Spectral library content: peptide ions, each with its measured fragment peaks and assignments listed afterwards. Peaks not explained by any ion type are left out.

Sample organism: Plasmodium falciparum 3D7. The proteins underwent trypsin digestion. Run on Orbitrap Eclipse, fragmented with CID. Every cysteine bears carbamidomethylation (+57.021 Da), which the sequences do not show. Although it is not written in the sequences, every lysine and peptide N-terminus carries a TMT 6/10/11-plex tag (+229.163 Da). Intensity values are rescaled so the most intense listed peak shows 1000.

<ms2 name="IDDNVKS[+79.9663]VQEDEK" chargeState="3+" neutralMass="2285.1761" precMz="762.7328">
<moz>842.953 808.957 573.307 505.318 842.450 808.456 720.414 458.280 376.275 230.170 656.387 857.943 877.447 1045.535 749.390 865.970 857.445 833.928</moz>
<y>1000 874 861 763 640 603 303 294 294 291 264 255 230 228 215 213 204 180</y>
<ion>"b11-H3PO4++ isotope" "y10-H3PO4++ isotope" "b3" "y2" "b11-H3PO4++" "y10-H3PO4++" "b9-H3PO4++" "b2" "y1" "intact tag" "b8-H3PO4++" "y10++ isotope" "y5" "y7-H3PO4" "y4" "y11-H3PO4++" "y10++" "b10++"</ion>
</ms2>
Estimated probability: 0.99

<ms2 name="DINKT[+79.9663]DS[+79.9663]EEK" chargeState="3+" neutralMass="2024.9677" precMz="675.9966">
<moz>613.316 506.814 564.328 703.383 801.361 376.276 634.361 647.827 818.409 505.320 792.409 712.349 916.385 345.198 465.295 230.170 825.853 776.870</moz>
<y>1000 652 557 460 431 376 248 229 210 188 156 154 143 139 117 113 106 94</y>
<ion>"b6++" "b5-H3PO4++" "b6-H3PO4++" "y4-H3PO4" "y4" "y1" "y3" "b7-H3PO4++" "y5-H3PO4" "y2" "y9-H3PO4++" "b8-H3PO4++" "y5" "b1" "b4++" "intact tag" "b9++" "b9-H3PO4++"</ion>
</ms2>
Estimated probability: 0.99